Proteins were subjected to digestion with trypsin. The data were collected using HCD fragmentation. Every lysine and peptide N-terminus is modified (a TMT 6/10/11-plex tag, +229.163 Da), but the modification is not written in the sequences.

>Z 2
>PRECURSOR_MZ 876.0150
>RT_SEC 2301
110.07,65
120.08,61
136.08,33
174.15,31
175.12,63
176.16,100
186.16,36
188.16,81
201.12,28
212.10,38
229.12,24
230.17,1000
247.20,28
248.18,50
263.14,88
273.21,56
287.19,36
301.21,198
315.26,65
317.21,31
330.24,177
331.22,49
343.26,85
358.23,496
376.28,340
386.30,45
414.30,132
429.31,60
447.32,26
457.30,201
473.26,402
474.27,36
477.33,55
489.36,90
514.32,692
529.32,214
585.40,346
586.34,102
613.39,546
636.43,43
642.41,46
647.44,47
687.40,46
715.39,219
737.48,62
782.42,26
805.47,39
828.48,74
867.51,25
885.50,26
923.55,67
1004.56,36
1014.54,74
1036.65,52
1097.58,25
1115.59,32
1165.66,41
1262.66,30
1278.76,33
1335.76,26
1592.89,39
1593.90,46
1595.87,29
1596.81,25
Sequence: QDIELGETFIK
Match probability: 99%
Modifications: only the fixed ones; Precursor mass error: +13.5 ppm; Share of listed intensity explained: 45%; Cleavages seen: 10 of 10; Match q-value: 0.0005; Measured neutral mass: 1750.015 Da
Interpreted peaks: 376.28 y1 | 489.36 y2 | 636.43 y3 | 737.48 y4 | 923.55 y6 | 1278.76 y9 | 358.23 b1 | 473.26 b2 | 586.34 b3 | 715.39 b4 | 828.48 b5 | 885.50 b6 | 1014.54 b7 | 1115.59 b8 | 1262.66 b9 | 1097.58 b8-H2O | 330.24 a1 | 120.08 Imm-F | 230.17 tag ion